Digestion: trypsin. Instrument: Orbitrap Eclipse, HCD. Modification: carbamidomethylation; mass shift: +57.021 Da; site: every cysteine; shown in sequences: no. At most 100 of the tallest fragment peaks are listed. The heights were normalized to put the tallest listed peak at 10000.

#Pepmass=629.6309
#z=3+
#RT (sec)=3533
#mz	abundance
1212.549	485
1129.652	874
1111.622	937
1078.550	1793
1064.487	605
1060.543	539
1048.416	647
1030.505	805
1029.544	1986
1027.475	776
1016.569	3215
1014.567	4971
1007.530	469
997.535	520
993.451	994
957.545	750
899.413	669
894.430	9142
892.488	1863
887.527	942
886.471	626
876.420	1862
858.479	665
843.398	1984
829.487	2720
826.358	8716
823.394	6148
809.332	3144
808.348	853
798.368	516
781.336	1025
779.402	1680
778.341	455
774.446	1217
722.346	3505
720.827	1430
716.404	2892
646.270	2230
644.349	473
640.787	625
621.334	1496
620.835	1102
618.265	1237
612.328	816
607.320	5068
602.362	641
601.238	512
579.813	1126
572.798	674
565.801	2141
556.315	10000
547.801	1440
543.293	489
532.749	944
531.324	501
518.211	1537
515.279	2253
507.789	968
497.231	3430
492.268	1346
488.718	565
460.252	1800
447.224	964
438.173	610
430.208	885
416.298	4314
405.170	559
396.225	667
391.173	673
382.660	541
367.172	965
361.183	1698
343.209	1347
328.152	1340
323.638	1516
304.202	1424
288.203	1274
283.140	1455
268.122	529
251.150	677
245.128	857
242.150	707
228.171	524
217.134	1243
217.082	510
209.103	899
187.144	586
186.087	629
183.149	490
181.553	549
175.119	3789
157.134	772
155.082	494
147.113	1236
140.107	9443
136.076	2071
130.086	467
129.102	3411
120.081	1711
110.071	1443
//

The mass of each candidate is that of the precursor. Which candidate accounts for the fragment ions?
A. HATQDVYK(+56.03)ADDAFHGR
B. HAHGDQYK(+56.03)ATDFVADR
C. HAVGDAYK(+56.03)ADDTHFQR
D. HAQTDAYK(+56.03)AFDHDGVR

B
In terms of matched b and y ions, the counts are 2 for A, 19 for B, 2 for C and 2 for D.

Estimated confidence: 0.90
Ion assignments: imm. H 110.071, imm. F 120.081, imm. Y 136.076, y1 175.119, b2 209.103, b6++ 323.638, b3-H2O 328.152, y3 361.183, b7++ 405.170, int HGDQ 438.173, y4 460.252, b8-NH3++ 488.718, b8++ 497.231, b5 518.211, b9++ 532.749, y5 607.320, b11++ 640.787, b6 646.270, y6 722.346, a7 781.336, b7 809.332, y7 823.394, y8-H2O 876.420, y8 894.430, b8 993.451, y9-H2O 1060.543, b9 1064.487, y9 1078.550